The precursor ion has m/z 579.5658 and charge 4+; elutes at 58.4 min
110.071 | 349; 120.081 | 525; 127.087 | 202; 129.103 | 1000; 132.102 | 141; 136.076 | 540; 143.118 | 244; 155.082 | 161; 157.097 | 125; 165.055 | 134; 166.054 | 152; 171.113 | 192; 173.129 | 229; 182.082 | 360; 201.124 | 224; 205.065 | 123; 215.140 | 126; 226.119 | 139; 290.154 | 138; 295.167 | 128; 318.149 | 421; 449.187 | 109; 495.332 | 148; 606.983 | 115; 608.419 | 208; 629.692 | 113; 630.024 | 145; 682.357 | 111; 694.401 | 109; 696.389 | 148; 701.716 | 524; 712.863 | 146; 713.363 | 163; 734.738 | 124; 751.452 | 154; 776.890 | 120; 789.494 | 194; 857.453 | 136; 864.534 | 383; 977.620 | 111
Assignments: y1 = 132.102, imm Y = 136.076, y15³⁺ = 629.692, y15³⁺ iso1 = 630.024, y17³⁺ = 701.716, y18³⁺ = 734.738, y6 = 857.453
Possible identities:
1) (+42.01)-AVSESQLKKMVSKYKYRDL: 90%
Modifications: acetylation on the N-terminus; Molecular formula: C103H171N27O31S; Monoisotopic mass: 2314.2355 Da; Intensity explained: 19%; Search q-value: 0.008; Protein's organism: Homo sapiens

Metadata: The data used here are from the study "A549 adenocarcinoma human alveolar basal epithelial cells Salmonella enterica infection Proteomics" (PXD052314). Species listed for the study: Escherichia coli and Homo sapiens. Experimental condition: strain: A549; material: cells. The workflow contained no protease digestion step. Mass spectrometer: Orbitrap Exploris 480. Fragmentation method: HCD.